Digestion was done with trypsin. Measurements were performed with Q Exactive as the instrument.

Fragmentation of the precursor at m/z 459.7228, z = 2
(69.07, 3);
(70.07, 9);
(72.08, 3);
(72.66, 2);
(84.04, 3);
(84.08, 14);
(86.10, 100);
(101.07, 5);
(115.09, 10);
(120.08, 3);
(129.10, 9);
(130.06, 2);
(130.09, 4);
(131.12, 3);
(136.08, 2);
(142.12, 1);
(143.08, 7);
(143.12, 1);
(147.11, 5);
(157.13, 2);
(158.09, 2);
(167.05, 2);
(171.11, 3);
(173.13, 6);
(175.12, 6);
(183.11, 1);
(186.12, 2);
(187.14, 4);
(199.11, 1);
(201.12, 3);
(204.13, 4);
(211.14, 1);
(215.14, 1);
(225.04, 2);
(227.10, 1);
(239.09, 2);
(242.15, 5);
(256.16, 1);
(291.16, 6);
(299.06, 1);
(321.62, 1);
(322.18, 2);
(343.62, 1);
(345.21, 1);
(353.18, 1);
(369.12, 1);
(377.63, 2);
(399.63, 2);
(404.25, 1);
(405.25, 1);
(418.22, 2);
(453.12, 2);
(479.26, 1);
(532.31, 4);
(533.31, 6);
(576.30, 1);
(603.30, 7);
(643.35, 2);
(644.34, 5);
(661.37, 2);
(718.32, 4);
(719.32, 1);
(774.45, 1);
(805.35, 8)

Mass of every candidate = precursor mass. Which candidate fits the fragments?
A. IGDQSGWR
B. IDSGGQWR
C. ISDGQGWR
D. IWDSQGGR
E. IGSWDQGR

Option C, ISDGQGWR.

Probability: 98%
Assignments: 175.12 (y1), 418.22 (y3), 603.30 (y5), 718.32 (y6), 805.35 (y7), 201.12 (b2), 158.09 (y1-NH3), 183.11 (b2-H2O), 173.13 (a2), 84.04 (immonium Q-NH3), 86.10 (immonium L/I), 101.07 (immonium Q)